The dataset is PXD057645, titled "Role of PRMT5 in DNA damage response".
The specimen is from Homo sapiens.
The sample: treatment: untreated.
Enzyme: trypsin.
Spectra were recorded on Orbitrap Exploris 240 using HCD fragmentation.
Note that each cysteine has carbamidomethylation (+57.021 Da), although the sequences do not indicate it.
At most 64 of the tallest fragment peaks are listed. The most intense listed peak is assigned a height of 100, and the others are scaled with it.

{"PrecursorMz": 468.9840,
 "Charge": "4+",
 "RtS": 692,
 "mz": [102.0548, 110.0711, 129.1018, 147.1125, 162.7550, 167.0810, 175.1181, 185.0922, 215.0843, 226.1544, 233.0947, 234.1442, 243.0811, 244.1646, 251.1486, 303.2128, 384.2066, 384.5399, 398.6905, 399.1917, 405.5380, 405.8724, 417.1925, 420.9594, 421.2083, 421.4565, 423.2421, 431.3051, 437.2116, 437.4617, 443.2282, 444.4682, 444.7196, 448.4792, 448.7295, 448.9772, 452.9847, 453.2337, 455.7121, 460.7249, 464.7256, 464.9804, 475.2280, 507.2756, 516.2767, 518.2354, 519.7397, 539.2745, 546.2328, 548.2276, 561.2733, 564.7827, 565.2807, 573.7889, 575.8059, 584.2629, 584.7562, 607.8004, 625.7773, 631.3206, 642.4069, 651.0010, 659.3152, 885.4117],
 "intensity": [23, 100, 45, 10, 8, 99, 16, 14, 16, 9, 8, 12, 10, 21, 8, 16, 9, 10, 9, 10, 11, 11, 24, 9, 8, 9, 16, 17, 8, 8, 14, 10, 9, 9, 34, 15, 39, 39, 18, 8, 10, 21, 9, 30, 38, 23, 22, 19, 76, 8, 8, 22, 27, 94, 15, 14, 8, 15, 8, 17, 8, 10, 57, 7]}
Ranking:
1) RMEELHNQEM[Oxidation]QKRK - secure, 99%
Mods: oxidation on M10 | Molecular formula: C75H129N27O25S2 | Theoretical neutral mass: 1871.9094 Da | Precursor mass error: -1.4 ppm | Source protein: Splicing factor, proline- and glutamine-rich (SFPQ, P23246) | Protein positions: 548-561 | Order not fixed by the main ion series: R1-E3, M10-Q11
Assigned peaks:
- imm E, 102.0548
- imm H, 110.0711
- y1-H2O, 129.1018
- y1, 147.1125
- y2, 303.2128
- b6²⁺, 398.6905
- y9³⁺, 405.5380
- y9³⁺ M+1, 405.8724
- b3, 417.1925
- y3, 431.3051
- y10³⁺, 443.2282
- parent-CH4SO⁴⁺, 452.9847
- parent-CH4SO⁴⁺ M+1, 453.2337
- b7²⁺, 455.7121
- parent-NH3⁴⁺, 464.7256
- parent-NH3⁴⁺ M+1, 464.9804
- y8-CH4SO²⁺, 507.2756
- a4, 518.2354
- b8²⁺, 519.7397
- y8²⁺, 539.2745
- b4, 546.2328
- y9-CH4SO²⁺, 575.8059
- b9²⁺, 584.2629
- y9²⁺, 607.8004
- a5, 631.3206
- b5, 659.3152